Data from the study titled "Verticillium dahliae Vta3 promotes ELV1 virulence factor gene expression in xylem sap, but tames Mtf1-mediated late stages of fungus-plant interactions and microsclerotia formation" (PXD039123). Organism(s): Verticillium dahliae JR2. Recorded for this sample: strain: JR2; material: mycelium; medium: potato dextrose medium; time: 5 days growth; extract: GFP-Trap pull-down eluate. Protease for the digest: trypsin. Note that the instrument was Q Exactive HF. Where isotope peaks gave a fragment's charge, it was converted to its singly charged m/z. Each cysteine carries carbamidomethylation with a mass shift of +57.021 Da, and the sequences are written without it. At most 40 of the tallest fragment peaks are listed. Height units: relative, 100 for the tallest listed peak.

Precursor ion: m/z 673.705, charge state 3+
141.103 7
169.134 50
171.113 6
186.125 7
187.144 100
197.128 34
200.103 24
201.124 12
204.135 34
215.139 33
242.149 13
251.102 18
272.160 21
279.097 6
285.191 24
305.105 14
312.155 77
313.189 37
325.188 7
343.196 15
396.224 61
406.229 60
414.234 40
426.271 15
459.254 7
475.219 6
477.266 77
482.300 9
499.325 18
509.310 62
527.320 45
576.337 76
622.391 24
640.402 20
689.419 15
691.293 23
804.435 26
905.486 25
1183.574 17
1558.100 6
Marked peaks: no ion series assigned
Best candidate: no reliable match
Observed mass: 2018.093 Da